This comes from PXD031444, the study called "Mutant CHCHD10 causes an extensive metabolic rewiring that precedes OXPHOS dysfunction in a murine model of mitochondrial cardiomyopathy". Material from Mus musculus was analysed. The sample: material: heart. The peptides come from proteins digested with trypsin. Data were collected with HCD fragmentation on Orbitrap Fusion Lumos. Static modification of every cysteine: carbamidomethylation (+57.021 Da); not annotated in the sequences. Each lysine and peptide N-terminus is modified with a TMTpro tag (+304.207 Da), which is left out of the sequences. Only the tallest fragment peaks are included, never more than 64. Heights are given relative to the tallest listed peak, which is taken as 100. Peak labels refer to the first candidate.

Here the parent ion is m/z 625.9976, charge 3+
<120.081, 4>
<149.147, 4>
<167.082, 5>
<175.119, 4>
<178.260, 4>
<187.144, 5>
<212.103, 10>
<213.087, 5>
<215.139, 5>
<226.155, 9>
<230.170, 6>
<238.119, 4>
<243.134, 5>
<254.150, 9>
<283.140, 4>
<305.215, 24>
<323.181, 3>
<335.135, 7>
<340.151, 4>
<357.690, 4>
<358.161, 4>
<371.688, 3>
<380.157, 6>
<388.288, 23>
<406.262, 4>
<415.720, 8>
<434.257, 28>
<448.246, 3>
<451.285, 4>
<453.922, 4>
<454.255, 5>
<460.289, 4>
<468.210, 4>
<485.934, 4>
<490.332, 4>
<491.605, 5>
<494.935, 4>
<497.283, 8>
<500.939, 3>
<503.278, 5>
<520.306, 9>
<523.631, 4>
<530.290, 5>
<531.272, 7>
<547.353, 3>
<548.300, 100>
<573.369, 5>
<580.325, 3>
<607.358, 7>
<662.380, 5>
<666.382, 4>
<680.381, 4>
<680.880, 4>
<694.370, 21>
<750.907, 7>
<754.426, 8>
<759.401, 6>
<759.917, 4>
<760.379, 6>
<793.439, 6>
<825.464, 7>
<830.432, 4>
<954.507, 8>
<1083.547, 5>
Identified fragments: whole tag (305.215); b4 (694.370); y6 (754.426); y8 (954.507); y7 (825.464); y5 (607.358); b5 (793.439); y9 (1083.547); a2 (451.285); y1 (175.119); immonium F (120.081); y4 (460.289); b3 (580.325)
Match: SSTNVEEAFFTLAR
How sure: 99%
Lower-ranked matches: nothing close
Modifications: only the fixed ones; Elemental formula: C77[13C]7H131N19[15N]2O27; Error: +0.6 ppm; Intensity explained: 21%; Protein: Ras-related protein Rab-8B (Rab8b, P61028); Residues: 154-167; Protein's organism: Mus musculus